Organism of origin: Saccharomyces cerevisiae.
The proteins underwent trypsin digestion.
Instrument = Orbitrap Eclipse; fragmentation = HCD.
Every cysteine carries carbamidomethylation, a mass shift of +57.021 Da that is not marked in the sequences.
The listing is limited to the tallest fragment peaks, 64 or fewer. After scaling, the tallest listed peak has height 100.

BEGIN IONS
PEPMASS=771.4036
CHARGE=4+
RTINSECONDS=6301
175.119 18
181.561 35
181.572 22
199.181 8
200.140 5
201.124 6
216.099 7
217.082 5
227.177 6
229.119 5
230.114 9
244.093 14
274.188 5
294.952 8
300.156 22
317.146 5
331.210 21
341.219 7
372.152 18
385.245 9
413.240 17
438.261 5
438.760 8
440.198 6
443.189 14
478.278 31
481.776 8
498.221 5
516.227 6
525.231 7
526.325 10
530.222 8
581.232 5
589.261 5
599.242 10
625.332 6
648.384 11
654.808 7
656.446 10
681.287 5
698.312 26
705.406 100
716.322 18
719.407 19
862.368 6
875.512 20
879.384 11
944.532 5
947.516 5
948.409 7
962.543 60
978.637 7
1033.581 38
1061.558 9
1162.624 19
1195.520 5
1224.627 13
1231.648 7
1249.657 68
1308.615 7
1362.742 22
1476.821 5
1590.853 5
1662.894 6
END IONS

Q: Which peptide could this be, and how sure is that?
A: NEQASSVYSTQLLADIISEASK[+42.0106]GK[+42.0106]FGVR - probable

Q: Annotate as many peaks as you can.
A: 175.12 is y(1); 199.18 is internal-LL-28; 201.12 is internal-IS; 216.10 is a(2); 217.08 is internal-SE; 227.18 is internal-LL; 229.12 is internal-DI; 230.11 is internal-TQ; 244.09 is b(2); 274.19 is y(2); 300.16 is internal-LAD; 317.15 is internal-STQ; 331.21 is y(3); 372.15 is b(3); 413.24 is internal-LLAD; 438.26 is y(7)(2+); 443.19 is b(4); 478.28 is y(4); 481.78 is y(8)(2+); 530.22 is b(5); 599.24 is b(6)-18; 625.33 is y(11)(2+); 648.38 is y(5); 698.31 is b(7)-18; 705.41 is y(6); 716.32 is b(7); 862.37 is b(8)-17; 875.51 is y(7); 879.38 is b(8); 944.53 is y(17)(2+); 948.41 is b(9)-18; 962.54 is y(8); 1033.58 is y(9); 1162.62 is y(10); 1195.52 is b(11); 1231.65 is y(11)-18; 1249.66 is y(11); 1308.62 is b(12); 1362.74 is y(12); 1590.85 is y(14)

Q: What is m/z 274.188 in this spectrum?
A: The peak at m/z 274.188 is assigned to y(2), which represents the last 2 residues (VR), charge 1+.